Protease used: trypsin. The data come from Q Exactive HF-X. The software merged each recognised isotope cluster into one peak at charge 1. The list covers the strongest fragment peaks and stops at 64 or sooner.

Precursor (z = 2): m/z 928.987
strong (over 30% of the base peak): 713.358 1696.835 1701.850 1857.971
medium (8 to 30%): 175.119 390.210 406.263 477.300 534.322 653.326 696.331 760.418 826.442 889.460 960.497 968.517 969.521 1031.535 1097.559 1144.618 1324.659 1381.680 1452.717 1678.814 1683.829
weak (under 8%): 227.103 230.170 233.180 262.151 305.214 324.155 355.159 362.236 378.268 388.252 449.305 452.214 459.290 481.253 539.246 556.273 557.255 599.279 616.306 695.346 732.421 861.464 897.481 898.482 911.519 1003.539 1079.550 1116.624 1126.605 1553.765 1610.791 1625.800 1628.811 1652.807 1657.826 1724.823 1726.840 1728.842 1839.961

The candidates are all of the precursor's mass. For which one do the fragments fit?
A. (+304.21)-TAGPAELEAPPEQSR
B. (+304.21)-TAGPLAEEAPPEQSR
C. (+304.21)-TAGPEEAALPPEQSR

C
The matched b and y ions number 9 for A, 10 for B and 17 for C.

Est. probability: 99%
Peaks accounted for:
175.119 → y1
227.103 → int(PE)
262.151 → y2
305.214 → whole tag
324.155 → int(PPE)
355.159 → int(PEQ)
378.268 → a1
390.210 → y3
406.263 → b1
449.305 → a2
452.214 → int(PPEQ)
459.290 → b2-H2O
477.300 → b2
534.322 → b3
539.246 → int(PPEQS)
599.279 → y5-NH3
616.306 → y5
653.326 → y12-H2O²⁺
695.346 → y6-H2O
696.331 → y6-NH3
713.358 → y6
732.421 → a5
760.418 → b5
826.442 → y7
861.464 → a6
889.460 → b6
897.481 → y8
960.497 → b7
968.517 → y9
1003.539 → a8
1031.535 → b8
1079.550 → y10-H2O
1097.559 → y10
1116.624 → a9
1126.605 → b9-H2O
1144.618 → b9